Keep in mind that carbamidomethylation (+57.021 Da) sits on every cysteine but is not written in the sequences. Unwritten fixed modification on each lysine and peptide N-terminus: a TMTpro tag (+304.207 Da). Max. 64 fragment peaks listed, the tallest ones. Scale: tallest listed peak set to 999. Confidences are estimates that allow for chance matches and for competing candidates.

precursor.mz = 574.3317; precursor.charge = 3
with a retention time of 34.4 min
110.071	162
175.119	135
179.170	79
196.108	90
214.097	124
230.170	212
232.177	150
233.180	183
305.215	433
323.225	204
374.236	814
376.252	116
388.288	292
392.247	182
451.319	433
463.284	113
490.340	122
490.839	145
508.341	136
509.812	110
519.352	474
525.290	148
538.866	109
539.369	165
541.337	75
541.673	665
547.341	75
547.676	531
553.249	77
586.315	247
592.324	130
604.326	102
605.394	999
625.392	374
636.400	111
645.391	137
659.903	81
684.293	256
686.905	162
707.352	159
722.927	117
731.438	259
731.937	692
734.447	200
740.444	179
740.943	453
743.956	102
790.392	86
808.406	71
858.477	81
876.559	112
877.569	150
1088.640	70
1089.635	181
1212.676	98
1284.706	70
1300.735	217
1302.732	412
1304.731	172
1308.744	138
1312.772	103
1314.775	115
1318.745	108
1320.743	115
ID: S[Phospho]PDKPGK
Estimated confidence: almost certain, 99%
PTMs: phosphorylation on S1 | Formula: C55[13C]21H129N12[15N]6O23P | Mass error: -0.6 ppm | Share of listed intensity explained: 31% | Cleavages seen: 5 of 6 | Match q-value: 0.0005 | Neutral mass: 1719.973 Da | Order not fixed by the main ion series: P2-D3
Fragment ions: 605.394 [y3+] | 541.673 [precursor-H3PO4+++] | 519.352 [y4++] | 451.319 [y1+] | 305.215 [whole tag] | 625.392 [y6++] | 684.293 [b3+] | 586.315 [b3-H3PO4+] | 645.391 [internal-PDK] | 508.341 [y2+] | 509.812 [b4-H3PO4++]

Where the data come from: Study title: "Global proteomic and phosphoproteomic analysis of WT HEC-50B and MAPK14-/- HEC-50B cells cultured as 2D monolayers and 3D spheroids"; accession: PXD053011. The specimen is from Homo sapiens. Conditions of this sample: strain: HEC-50B; material: cells; time: 12 days culture; extract: phosphopeptides (Fe-NTA enrichment); mixed conditions: wild type and MAPK14 knockout, 2D monolayer and 3D spheroid; fraction: 2. Proteolysis was carried out with trypsin. The peptide ions were fragmented by HCD; the mass spectrometer was Orbitrap Exploris 480.